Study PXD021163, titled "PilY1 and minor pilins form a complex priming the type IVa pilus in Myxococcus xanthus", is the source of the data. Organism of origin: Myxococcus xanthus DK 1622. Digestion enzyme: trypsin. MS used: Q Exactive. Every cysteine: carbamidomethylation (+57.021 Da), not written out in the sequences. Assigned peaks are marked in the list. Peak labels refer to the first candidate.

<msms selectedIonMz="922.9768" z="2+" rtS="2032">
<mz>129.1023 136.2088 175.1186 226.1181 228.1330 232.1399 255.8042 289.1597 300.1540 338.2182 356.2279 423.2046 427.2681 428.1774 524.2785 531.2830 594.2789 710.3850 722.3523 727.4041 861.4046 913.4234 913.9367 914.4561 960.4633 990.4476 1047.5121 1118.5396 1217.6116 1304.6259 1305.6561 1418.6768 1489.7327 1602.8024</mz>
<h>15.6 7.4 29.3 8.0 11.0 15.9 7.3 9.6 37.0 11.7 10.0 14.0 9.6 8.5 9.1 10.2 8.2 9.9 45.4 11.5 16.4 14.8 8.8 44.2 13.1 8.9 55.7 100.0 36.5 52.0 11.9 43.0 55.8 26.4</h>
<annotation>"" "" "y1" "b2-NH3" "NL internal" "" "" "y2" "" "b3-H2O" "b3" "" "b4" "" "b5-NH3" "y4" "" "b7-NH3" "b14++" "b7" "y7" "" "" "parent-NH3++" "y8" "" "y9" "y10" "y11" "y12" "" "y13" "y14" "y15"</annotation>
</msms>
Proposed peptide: KNLANSVASVNSEEINR (firm, 99%)
Modifications: none
Monoisotopic mass: 1843.9388 Da
Bond coverage: 13 of 16
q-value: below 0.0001
Source protein: TonB-dependent receptor (MXAN_4746, Q1D365)
Organism: Myxococcus xanthus
Precursor neutral mass: 1843.939 Da